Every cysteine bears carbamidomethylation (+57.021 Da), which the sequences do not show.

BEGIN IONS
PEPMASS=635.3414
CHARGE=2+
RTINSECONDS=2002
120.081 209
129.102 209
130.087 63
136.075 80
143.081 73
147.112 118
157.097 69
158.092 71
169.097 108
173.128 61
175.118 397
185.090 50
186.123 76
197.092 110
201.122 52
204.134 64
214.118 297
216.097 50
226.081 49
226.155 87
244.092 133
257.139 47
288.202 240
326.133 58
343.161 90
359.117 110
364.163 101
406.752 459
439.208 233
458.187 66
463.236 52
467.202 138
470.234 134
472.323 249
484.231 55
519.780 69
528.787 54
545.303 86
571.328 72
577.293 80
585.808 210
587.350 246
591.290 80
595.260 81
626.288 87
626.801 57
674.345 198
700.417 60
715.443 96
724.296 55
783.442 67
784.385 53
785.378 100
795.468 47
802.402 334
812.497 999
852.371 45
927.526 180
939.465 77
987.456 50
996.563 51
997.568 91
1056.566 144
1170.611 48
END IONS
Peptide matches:
1. VNEDPKDALLR (confidence 0.99)
Molecular formula: C54H92N16O19; Monoisotopic mass: 1268.6725 Da; Explained intensity: 58%; Bonds covered: 9 of 10; Species: Mus musculus; Precursor neutral mass: 1268.668 Da; Order not fixed by the main ion series: A8-L9
Fragment matches: 812.497 (y7) | 406.752 (y7 2+) | 175.118 (y1) | 214.118 (b2) | 472.323 (y4) | 587.350 (y5) | 288.202 (y2) | 585.808 (y10 2+) | 927.526 (y8) | 1056.566 (y9) | 244.092 (internal-NE) | 197.092 (b2-NH3) | 359.117 (internal-NED) | 715.443 (y6) | 343.161 (b3) | 226.155 (internal-PK) | 577.293 (y10-NH3 2+) | 186.123 (a2) | 158.092 (y1-NH3) | 519.780 (y9-H2O 2+) | 458.187 (b4) | 326.133 (b3-NH3) | 528.787 (y9 2+) | 216.097 (internal-NE-CO) | 226.081 (internal-NE-H2O) | 1170.611 (y10) | 795.468 (y7-NH3) | 852.371 (b8-NH3)

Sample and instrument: The sample under study is from Mus musculus. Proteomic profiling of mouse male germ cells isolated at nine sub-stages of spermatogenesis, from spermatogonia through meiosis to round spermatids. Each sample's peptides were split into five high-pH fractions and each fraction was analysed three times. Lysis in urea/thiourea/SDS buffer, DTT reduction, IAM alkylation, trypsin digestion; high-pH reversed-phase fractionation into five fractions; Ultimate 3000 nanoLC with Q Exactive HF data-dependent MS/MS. The sample was digested using trypsin. The spectra come from Q Exactive HF, and fragmentation was by HCD.